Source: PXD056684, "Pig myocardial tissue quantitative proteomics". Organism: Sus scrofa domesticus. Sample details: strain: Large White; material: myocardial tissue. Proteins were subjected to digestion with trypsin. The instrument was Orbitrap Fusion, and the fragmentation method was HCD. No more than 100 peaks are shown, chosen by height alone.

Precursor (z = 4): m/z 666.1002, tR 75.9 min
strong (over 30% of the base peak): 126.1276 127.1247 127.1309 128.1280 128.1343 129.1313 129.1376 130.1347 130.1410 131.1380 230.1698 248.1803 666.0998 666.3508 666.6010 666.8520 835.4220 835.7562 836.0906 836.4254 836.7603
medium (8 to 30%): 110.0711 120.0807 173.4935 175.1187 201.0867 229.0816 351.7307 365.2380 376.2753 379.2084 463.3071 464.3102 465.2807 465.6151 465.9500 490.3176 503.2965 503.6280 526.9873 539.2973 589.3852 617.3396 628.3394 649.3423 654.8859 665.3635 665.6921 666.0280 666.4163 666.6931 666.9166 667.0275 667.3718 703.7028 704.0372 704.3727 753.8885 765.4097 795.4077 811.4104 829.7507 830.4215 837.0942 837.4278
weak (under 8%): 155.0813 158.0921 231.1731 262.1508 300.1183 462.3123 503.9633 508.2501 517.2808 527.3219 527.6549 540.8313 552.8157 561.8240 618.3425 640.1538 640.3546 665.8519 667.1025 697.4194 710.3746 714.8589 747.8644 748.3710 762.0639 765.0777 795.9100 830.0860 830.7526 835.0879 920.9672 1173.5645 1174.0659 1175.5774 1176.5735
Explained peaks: y1 +R (175.1187), y3 +FG (379.2084), y4 +E (508.2501), y9++ (649.3423), y10++ +M (714.8589), b3 +[+229.1629]-SAE (517.2808), b6++ +TEK[+229.1629] (552.8157), b7++ +E (617.3396), y1-NH3 (158.0921), precursor++++ (666.0998), Imm-F (120.0807), whole tag (230.1698), reporter ion (126.1276), reporter ion (127.1247), reporter ion (127.1309), reporter ion (128.1280), reporter ion (128.1343), reporter ion (129.1313), reporter ion (129.1376), reporter ion (130.1347), reporter ion (130.1410), reporter ion (131.1380), whole tag iso1 (231.1731), precursor++++ iso1 (666.3508), precursor++++ iso2 (666.6010), precursor++++ iso3 (666.8520)
Sequence: [+229.1629]-SAETEK[+229.1629]EMATMK[+229.1629]EEFGR [90%]
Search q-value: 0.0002